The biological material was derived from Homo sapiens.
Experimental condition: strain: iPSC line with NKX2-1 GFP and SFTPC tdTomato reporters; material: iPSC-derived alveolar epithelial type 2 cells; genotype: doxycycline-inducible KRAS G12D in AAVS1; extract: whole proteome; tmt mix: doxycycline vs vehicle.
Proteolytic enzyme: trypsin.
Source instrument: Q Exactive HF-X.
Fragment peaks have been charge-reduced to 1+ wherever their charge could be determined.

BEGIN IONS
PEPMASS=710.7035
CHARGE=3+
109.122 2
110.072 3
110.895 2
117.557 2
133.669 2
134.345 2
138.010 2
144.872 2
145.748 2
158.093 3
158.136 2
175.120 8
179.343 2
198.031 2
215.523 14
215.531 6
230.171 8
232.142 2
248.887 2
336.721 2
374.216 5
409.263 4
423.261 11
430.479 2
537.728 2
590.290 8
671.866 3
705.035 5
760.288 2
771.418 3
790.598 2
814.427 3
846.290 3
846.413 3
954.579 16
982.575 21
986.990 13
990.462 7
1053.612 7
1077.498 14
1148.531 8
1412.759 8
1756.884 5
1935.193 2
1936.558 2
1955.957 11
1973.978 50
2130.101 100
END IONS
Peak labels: 175.120 [y1 +R]; 232.142 [y2 +G]; 374.216 [y4 +AA]; 590.290 [y6 +SE]; 846.413 [y9 +GAQ]; 990.462 [y11 +GS]; 1077.498 [y12 +S]; 1148.531 [y13 +A]; 423.261 [b3++ +(tmt)-EK(tmt)E]; 982.575 [b4 +H]; 1053.612 [b5 +A]; 1412.759 [b10]; 814.427 [b12++ +QS]; 1756.884 [b13 +E]; 158.093 [y1-NH3]; 954.579 [a4]; 705.035 [parent-NH3+++]; 2130.101 [parent]; 110.072 [imm H]; 230.171 [intact tag]
Proposed peptides:
- (tmt)-EK(tmt)EHASGSGAQSEAAGR (confidence 99%)
Formula: C81[13C]8H146N26[15N]2O32
Calculated monoisotopic mass: 2129.0867 Da
Error: +0.9 ppm
Cleavages seen: 11 of 16
Source protein: Nuclear mitotic apparatus protein 1 (NUMA1, Q14980)
Residues: 1098-1114
Residues whose order the peaks leave open: E1-E3, G7-S8, G9-A10